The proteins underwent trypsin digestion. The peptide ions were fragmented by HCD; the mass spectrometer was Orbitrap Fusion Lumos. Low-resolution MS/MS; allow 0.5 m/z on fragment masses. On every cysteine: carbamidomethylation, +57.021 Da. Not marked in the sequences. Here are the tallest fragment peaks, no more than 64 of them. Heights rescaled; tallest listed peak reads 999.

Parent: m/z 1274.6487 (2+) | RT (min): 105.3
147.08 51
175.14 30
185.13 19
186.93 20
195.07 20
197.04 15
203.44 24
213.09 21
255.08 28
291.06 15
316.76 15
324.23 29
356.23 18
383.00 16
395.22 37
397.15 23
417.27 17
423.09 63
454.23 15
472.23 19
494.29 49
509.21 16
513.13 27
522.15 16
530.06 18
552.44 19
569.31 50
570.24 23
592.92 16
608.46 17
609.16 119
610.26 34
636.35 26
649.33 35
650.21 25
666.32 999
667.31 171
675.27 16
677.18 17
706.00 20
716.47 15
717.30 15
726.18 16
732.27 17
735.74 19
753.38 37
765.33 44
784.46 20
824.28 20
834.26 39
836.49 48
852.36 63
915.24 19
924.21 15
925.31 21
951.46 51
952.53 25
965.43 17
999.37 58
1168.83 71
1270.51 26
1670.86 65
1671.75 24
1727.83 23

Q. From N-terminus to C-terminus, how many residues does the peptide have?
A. 25 residues in total.

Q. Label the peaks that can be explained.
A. 175.14 y1+ | 472.23 y4+ | 569.31 y5+ | 666.32 y6+ | 765.33 y7+ | 836.49 y8+ | 999.37 y9+ | 1270.51 y12+ | 1670.86 y16+ | 1727.83 y17+ | 1168.83 y23++ | 213.09 b2+ | 649.33 y6-NH3+ | 185.13 a2+ | 570.24 y5+ isotope | 667.31 y6+ isotope | 1671.75 y16+ isotope

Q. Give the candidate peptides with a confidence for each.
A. VLPPEVADGSVVDDGVYAVPPPAER (near certain)

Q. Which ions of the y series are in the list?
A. y1, y4, y5, y6, y7, y8, y9, y12, y16, y17 and y23.